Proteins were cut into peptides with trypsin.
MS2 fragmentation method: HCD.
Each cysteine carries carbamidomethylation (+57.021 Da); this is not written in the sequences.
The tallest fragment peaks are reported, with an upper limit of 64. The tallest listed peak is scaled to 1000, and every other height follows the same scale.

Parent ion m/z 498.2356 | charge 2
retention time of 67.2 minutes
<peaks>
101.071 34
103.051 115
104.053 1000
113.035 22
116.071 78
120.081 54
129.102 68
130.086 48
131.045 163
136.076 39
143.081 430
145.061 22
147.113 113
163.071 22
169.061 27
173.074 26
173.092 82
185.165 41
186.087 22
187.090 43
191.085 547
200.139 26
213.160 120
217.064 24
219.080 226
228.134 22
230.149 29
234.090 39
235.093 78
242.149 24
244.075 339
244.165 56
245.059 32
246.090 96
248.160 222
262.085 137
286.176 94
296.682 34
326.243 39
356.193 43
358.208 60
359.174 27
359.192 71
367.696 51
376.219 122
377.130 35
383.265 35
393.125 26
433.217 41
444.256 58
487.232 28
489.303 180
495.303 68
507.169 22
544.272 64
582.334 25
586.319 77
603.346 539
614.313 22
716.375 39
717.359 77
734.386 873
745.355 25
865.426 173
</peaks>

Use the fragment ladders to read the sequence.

Precursor neutral mass is 994.457 Da (m/z 498.2356, charge state 2+).

The y ladder begins at 19.018 (water plus a proton) and is read from the C-terminus:
y1 147.113: +128.095 = K
y2 248.160: +101.047 = T
y3 376.219: +128.059 = Q
y4 489.303: +113.084 = L/I
y5 603.346: +114.043 = N
y6 734.386: +131.040 = M
y7 865.426: +131.040 = M
What is left from the last y ion to MH+: 130.04 = S with the terminal +43.01

With a proton (1.007) as the starting point, the b ladder from the N-terminus reads:
b1 131.045: +130.038 = S with the terminal +43.01
b2 262.085: +131.040 = M
b3 393.125: +131.040 = M
b4 507.169: +114.044 = N

This spectrum was matched to [Carbamyl]-SMMNLQTK, which has a computed mass of 994.458 Da. Note that the steps do not separate L from I.

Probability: 99%
Matched peaks:
mz,ion
147.113,y1
248.160,y2
376.219,y3
489.303,y4
603.346,y5
734.386,y6
367.696,y6++
865.426,y7
433.217,y7++
131.045,b1
262.085,b2
393.125,b3
507.169,b4
129.102,y1-H2O
130.086,y1-NH3
230.149,y2-H2O
358.208,y3-H2O
359.192,y3-NH3
586.319,y5-NH3
716.375,y6-H2O
717.359,y6-NH3
244.075,b2-H2O
103.051,a1
234.090,a2
200.139,internal NL-CO
228.134,internal NL
242.149,internal LQ
246.090,internal MN
356.193,internal NLQ
359.174,internal MNL
377.130,internal MMN
487.232,internal MNLQ
101.071,Imm-Q
104.053,Imm-M